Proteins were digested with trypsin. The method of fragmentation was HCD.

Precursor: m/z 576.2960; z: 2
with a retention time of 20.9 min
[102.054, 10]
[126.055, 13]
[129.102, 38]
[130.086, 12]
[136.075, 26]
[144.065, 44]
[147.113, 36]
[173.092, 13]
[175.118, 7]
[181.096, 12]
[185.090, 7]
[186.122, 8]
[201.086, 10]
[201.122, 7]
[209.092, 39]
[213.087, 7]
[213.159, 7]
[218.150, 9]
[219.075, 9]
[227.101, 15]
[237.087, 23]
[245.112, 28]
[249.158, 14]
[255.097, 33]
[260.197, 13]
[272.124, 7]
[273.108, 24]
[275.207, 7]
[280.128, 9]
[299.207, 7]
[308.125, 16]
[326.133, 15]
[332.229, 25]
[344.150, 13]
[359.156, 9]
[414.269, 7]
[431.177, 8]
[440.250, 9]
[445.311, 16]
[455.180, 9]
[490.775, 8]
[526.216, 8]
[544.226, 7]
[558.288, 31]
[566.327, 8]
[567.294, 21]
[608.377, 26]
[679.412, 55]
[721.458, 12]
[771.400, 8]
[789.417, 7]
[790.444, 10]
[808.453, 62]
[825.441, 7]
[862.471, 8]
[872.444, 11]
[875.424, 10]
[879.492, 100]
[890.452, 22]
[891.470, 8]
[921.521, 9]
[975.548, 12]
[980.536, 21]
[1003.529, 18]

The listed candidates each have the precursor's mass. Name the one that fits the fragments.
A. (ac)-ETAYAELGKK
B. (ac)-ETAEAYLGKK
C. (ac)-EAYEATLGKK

B
The counts of b and y ions that match are 11 for A, 14 for B and 6 for C.

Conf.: 99%
Ions assigned:
Imm-E 102.054
y1-H2O 129.102
y1-NH3 130.086
Imm-Y 136.075
a1 144.065
y1 147.113
internal-TA 173.092
internal-GK 186.122
internal-AE 201.086
a2 245.112
b2-H2O 255.097
internal-AEA 272.124
b2 273.108
y2 275.207
internal-LGK 299.207
b3-H2O 326.133
y3 332.229
b3 344.150
y8 2+ 440.250
y4 445.311
b4-H2O 455.180
y9 2+ 490.775
b5-H2O 526.216
b5 544.226
p-H2O 2+ 567.294
y5 608.377
y6 679.412
y7-H2O 790.444
y7 808.453
y8-NH3 862.471
y8 879.492
y9 980.536